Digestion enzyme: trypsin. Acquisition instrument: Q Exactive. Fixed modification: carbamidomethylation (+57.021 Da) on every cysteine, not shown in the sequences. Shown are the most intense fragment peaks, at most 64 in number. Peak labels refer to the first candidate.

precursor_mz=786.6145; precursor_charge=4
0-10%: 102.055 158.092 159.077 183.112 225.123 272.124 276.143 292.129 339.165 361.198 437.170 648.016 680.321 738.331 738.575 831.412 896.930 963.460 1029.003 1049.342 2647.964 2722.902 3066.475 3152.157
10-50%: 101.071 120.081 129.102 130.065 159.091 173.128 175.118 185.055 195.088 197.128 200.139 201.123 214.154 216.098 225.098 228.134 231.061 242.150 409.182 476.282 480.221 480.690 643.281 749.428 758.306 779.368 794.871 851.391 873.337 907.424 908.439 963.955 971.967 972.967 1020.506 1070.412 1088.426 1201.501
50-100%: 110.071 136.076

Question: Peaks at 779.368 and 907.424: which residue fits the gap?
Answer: The gap comes to 128.056. The residue that fits is glutamine (Q), residue mass 128.059.

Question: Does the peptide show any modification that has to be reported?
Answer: No, there is none to report.

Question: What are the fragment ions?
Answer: [(175.118, "y1"), (476.282, "y4"), (779.368, "y7"), (907.424, "y8"), (1020.506, "y9"), (680.321, "y12^2"), (851.391, "y15^2"), (971.967, "y17^2"), (195.088, "b2"), (409.182, "b4"), (480.221, "b5"), (643.281, "b6"), (758.306, "b7"), (873.337, "b8"), (437.170, "b8^2"), (480.690, "b9^2"), (1088.426, "b10"), (1201.501, "b11"), (158.092, "y1-NH3"), (963.460, "y17-NH3^2"), (276.143, "b3-H2O"), (1070.412, "b10-H2O"), (173.128, "LS-CO internal"), (183.112, "LS-H2O internal"), (200.139, "LN-CO internal"), (201.123, "LS internal"), (214.154, "QL-CO internal"), (216.098, "SQ internal"), (225.098, "SH internal"), (228.134, "LN internal"), (231.061, "DD internal"), (242.150, "QL internal"), (272.124, "GVD internal"), (101.071, "Imm-Q"), (110.071, "Imm-H"), (136.076, "Imm-Y"), (963.955, "y17-NH3^2 13C")]

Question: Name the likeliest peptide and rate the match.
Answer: HGVDAYDDSQLQLNLDDSHLQGMDTLSR (confident, 99%)

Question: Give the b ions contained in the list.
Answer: b2, b4, b5, b6, b7, b8, b9, b10 and b11.